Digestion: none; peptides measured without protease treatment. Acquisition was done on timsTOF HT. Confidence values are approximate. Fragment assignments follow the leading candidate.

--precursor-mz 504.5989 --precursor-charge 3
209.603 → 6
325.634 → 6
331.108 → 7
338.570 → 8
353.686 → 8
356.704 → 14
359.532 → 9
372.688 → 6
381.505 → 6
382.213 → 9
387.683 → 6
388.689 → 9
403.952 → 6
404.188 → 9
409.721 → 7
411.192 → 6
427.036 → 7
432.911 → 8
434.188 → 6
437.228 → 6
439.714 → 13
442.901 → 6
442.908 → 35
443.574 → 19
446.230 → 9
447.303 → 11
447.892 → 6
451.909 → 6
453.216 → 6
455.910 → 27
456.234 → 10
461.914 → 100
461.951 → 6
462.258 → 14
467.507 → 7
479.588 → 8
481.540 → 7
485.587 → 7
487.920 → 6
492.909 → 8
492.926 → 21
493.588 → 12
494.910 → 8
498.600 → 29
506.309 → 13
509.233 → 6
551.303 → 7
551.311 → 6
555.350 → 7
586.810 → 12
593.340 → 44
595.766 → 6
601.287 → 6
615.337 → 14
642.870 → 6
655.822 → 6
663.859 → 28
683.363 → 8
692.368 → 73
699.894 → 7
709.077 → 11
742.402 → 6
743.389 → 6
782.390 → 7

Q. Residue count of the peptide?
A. Length: 15 residues.

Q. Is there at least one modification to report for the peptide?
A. No reportable modification.

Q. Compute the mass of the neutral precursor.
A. In daltons, 1510.775, from (m/z − 1.00728) × 3.

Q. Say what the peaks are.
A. 356.704 = y6-H2O++; 411.192 = b6; 442.908 = y12+++; 461.914 = y13+++; 498.600 = prec-H2O+++; 506.309 = y4; 551.303 = y9++; 586.810 = y10++; 593.340 = y5; 615.337 = y11++; 663.859 = y12++; 683.363 = y13-H2O++; 692.368 = y13++; 782.390 = b9

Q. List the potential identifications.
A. GAGPGARQSHSALFR (high)